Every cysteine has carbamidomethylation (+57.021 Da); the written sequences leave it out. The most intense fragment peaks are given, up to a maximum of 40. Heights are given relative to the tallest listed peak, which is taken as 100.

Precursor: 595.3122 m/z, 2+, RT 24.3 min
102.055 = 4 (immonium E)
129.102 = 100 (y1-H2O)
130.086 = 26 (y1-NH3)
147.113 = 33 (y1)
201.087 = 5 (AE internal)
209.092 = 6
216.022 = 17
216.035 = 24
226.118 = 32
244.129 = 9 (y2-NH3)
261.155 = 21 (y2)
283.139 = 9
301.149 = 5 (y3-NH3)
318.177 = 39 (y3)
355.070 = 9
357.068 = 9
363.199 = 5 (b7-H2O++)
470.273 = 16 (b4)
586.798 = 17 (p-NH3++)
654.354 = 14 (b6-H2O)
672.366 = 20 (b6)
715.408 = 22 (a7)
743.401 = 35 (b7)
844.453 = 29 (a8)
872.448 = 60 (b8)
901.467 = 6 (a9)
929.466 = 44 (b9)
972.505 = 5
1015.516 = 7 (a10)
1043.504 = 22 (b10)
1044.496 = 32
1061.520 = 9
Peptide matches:
1) RAIETTAEGNK (prob. 99%)
Formula: C48H84N16O19
Precursor error: -0.0 ppm
Explained intensity: 78%
Bonds covered: 6 of 10
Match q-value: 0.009
Precursor neutral mass: 1188.610 Da

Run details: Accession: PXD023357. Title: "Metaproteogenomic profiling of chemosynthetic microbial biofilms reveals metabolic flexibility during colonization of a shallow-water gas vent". Conditions of this sample: organism: microbial mat metagenome (Epsilon- and Gammaproteobacteria); material: filamentous microbial biofilm; setting: shallow-water marine gas vent, about 3 m depth; extract: total protein, Laemmli buffer and urea, in-gel trypsin digest; method: label-free nanoLC-MS/MS, C18, Q Exactive HF, data-dependent acquisition. Protein cleavage by trypsin.